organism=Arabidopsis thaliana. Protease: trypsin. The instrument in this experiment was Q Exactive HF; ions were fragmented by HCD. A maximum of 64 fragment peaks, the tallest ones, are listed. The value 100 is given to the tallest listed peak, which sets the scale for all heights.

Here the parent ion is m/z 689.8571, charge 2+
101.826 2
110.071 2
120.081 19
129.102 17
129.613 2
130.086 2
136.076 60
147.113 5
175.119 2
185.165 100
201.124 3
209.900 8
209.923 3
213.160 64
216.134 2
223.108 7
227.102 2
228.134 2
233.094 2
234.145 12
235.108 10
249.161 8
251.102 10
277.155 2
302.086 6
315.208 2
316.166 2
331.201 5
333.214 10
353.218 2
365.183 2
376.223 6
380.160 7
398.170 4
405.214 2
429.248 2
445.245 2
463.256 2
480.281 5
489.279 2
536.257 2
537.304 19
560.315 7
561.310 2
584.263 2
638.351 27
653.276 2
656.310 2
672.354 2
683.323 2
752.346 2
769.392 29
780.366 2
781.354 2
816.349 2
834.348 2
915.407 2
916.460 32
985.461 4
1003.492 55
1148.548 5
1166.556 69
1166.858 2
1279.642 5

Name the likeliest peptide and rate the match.
VLYSFMTGFVSK
Confidence: 99%

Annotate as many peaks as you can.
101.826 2 unknown
110.071 2 unknown
120.081 19 immonium F
129.102 17 y1-18
129.613 2 unknown
130.086 2 y1-17
136.076 60 immonium Y
147.113 5 y1
175.119 2 unknown
185.165 100 a2
201.124 3 unknown
209.900 8 unknown
209.923 3 unknown
213.160 64 b2
216.134 2 y2-18
223.108 7 int(YS-28)
227.102 2 unknown
228.134 2 unknown
233.094 2 int(MT)
234.145 12 y2
235.108 10 int(SF)
249.161 8 int(LY-28)
251.102 10 int(YS)
277.155 2 int(LY)
302.086 6 unknown
315.208 2 unknown
316.166 2 unknown
331.201 5 unknown
333.214 10 y3
353.218 2 unknown
365.183 2 unknown
376.223 6 b3
380.160 7 int(YSF-18)
398.170 4 int(YSF)
405.214 2 int(TGFV)
429.248 2 unknown
445.245 2 b4-18
463.256 2 b4
480.281 5 y4
489.279 2 unknown
536.257 2 unknown
537.304 19 y5
560.315 7 unknown
561.310 2 unknown
584.263 2 unknown
638.351 27 y6
653.276 2 unknown
656.310 2 unknown
672.354 2 unknown
683.323 2 unknown
752.346 2 unknown
769.392 29 y7
780.366 2 unknown
781.354 2 unknown
816.349 2 unknown
834.348 2 unknown
915.407 2 unknown
916.460 32 y8
985.461 4 unknown
1003.492 55 y9
1148.548 5 y10-18
1166.556 69 y10
1166.858 2 unknown
1279.642 5 y11

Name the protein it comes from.
Berberine bridge enzyme-like 19 (At4g20830, Q9SVG4), residues 461 to 472 (shared; other genes: 6).

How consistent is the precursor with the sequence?
Compared with the calculated m/z (689.8574), the error amounts to -0.4 ppm.